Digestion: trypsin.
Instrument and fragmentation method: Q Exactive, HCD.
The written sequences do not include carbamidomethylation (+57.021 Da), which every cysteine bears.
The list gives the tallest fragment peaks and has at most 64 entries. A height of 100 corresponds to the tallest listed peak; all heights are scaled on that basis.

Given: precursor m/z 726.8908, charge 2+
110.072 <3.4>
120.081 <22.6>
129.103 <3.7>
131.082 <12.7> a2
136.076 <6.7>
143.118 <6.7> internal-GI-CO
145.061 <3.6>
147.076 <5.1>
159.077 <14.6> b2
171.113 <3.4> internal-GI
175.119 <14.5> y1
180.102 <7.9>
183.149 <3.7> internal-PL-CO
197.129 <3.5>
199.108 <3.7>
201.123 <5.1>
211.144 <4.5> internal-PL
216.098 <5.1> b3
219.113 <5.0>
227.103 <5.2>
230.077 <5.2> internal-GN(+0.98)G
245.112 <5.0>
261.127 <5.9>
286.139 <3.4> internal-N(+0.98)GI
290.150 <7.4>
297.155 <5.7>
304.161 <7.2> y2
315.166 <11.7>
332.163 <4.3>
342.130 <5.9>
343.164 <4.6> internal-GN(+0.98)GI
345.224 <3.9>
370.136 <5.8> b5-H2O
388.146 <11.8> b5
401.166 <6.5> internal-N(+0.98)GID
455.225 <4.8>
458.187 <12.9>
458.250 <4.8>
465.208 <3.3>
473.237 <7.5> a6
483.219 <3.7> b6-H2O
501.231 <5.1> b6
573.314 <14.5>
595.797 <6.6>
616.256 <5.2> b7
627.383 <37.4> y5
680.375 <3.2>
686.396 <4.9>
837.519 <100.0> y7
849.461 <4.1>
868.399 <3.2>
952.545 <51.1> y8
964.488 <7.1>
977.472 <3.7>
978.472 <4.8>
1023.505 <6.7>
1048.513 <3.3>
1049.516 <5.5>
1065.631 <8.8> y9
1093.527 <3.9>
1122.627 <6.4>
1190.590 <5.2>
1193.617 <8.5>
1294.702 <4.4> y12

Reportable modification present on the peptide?
Yes. On the peptide: deamidation on N4.

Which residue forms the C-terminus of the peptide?
The residue is arginine (R).

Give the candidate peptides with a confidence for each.
SAGN(+0.98)GIDPLPLIER - 98%

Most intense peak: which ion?
At m/z 837.519: y7, corresponding to the last 7 residues (PLPLIER), charge 1+.

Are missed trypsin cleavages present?
No, none.

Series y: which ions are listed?
y1, y2, y5, y7, y8, y9 and y12.

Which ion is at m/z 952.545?
The signal at m/z 952.545 corresponds to y8, namely the last 8 residues (DPLPLIER), charge 1+.